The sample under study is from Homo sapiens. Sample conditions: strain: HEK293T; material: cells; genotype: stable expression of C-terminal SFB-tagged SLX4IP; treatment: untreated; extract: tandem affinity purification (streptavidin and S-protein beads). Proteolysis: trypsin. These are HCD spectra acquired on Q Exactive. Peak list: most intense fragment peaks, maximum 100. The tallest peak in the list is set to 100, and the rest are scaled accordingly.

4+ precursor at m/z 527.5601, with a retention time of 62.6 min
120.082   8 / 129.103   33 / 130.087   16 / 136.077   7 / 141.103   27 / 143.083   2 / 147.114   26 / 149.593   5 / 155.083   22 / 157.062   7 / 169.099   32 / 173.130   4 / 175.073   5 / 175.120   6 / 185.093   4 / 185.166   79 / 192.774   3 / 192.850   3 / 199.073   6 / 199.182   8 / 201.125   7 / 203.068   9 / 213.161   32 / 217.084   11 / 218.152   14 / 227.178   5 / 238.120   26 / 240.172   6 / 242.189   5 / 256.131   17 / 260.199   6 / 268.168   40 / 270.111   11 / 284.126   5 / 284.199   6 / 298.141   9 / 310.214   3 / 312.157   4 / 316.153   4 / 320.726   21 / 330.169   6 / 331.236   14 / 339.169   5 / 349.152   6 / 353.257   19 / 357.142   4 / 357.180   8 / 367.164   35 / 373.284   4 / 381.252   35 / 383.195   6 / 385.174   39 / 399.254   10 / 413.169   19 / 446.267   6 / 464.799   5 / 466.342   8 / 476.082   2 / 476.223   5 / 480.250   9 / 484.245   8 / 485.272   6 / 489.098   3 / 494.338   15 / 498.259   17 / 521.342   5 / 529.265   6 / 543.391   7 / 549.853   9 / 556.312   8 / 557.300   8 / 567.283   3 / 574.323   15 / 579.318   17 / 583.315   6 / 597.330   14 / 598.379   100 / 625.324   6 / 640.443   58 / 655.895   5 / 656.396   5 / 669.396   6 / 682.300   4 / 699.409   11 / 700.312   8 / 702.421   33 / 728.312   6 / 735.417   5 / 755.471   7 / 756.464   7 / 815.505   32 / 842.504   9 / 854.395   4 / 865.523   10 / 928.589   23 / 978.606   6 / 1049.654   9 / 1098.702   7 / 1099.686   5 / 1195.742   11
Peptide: VLPASELSDPGLLLKQDLAK, near certain, 99%
Modifications: none
Chemical formula: C95H163N23O30
Error: +8.4 ppm
Cleavages seen: 17 of 19
Protein match: Protein SLX4IP (SLX4IP, Q5VYV7)
Residues the ladder does not order: V1-L2, S5-E6
Interpreted peaks:
y1-H2O	129.103
y1-NH3	130.087
internal-PA-CO	141.103
y1	147.114
internal-PG	155.083
internal-PA	169.099
internal-SD-CO	175.073
a2	185.166
internal-SE-H2O	199.073
internal-LL-CO	199.182
y2-NH3	201.125
internal-SD	203.068
b2	213.161
internal-SE	217.084
y2	218.152
internal-LL	227.178
internal-PAS-H2O	238.120
internal-LK	242.189
internal-PAS	256.131
internal-PGL	268.168
internal-DPG	270.111
internal-GLL	284.199
internal-LSD-H2O	298.141
b3	310.214
internal-SEL-H2O	312.157
internal-LSD	316.153
internal-SEL	330.169
y3	331.236
a4	353.257
internal-SDPG	357.142
internal-QDL	357.180
b4	381.252
internal-DPGL	383.195
internal-PASE	385.174
y11+++	399.254
y4	446.267
y8++	464.799
internal-PGLLL	494.338
internal-PASEL	498.259
y9++	521.342
y10++	549.853
y5-H2O	556.312
y5-NH3	557.300
y5	574.323
b6-H2O	579.318
b6	597.330
y11++	598.379
y12++	655.895
y12++ iso1	656.396
y13++	699.409
y6	702.421
y7	815.505
y8	928.589
y10	1098.702
y11	1195.742